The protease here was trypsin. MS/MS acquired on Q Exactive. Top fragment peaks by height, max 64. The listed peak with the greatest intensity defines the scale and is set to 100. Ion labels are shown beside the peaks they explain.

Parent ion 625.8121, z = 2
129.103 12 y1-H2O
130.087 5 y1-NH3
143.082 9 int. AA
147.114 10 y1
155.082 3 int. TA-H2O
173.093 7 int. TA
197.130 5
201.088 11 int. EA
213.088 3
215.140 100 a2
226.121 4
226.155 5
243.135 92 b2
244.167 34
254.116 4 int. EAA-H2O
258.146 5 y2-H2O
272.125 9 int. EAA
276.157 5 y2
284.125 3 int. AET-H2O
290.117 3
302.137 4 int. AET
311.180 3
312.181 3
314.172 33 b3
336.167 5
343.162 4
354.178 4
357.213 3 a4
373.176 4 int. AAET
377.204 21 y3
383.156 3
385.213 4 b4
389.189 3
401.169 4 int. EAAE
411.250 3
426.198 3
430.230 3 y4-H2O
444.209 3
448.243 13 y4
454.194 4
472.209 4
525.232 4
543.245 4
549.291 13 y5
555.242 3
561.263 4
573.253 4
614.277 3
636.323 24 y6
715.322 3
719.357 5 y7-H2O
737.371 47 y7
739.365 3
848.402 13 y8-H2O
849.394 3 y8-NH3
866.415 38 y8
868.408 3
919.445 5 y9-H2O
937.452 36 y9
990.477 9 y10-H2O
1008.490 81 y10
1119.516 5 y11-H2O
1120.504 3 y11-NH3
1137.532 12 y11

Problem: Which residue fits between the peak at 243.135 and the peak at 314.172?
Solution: Observed difference: 71.037. Matching residue: alanine (A). Residue mass: 71.037.

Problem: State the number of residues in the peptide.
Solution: A total of 12 residues.

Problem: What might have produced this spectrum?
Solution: LEAAETSTATEK 0.99

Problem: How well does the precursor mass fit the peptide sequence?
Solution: theoretical_mz=625.8092; error=+4.7 ppm.

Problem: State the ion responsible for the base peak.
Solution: m/z 215.140 is a2: the first 2 residues (LE), charge 1+, minus CO.

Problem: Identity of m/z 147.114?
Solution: The annotation at m/z 147.114 is y1, which stands for the last residue (K), charge 1+.

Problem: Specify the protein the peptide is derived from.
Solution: PPPDE putative thiol peptidase family protein (T1B9.26, Q9SFT9), residues 187 to 198 (not unique: other genes encoding it, 1).